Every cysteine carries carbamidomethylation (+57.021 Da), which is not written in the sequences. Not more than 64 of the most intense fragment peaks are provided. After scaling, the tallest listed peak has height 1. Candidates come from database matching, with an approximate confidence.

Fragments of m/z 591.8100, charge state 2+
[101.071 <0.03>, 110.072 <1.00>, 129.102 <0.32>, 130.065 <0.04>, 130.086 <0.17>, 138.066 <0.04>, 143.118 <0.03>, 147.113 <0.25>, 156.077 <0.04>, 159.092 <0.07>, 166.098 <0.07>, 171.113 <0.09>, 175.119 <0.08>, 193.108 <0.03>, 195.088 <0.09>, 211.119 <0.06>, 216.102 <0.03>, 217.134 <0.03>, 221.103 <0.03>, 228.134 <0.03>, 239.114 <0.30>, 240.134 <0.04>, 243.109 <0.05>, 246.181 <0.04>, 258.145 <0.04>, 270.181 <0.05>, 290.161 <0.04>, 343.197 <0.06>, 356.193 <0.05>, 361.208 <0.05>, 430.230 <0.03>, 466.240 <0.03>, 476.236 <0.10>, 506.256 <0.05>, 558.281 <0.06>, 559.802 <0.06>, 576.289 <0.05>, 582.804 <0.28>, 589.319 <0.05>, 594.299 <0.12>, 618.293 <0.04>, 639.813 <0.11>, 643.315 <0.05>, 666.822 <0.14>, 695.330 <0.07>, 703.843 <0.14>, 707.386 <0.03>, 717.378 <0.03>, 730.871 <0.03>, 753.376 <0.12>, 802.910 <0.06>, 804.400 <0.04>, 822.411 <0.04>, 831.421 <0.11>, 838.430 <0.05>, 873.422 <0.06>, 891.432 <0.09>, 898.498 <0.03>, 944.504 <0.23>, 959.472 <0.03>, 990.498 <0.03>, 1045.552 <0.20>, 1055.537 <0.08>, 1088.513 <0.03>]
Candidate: HTLNQIDS(+27.99)VK
Certainty: 0.90
PTMs: formylation on S8 | Formula: C50H83N15O18 | Precursor error: +1.2 ppm | Matched intensity: 63% | Cleavages seen: 9 of 9 | Source protein: Alpha-2-HS-glycoprotein (AHSG, P12763) | Residues: 58-67 | Precursor neutral mass: 1181.605 Da
Annotation: 147.113 [y1+] | 246.181 [y2+] | 361.208 [y3+] | 476.236 [y4+] | 589.319 [y5+] | 717.378 [y6+] | 831.421 [y7+] | 944.504 [y8+] | 1045.552 [y9+] | 239.114 [b2+] | 466.240 [b4+] | 594.299 [b5+] | 707.386 [b6+] | 822.411 [b7+] | 129.102 [y1-H2O+] | 130.086 [y1-NH3+] | 343.197 [y3-H2O+] | 221.103 [b2-H2O+] | 576.289 [b5-H2O+] | 804.400 [b7-H2O+] | 211.119 [a2+] | 582.804 [precursor-H2O++] | 228.134 [internal LN] | 243.109 [internal NQ] | 356.193 [internal LNQ] | 101.071 [Q immonium] | 110.072 [H immonium]

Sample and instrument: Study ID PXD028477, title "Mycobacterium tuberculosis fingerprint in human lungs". The study covers Homo sapiens and Mycobacterium tuberculosis H37Rv. The enzyme used for digestion was trypsin. Spectrometer: Q Exactive HF-X.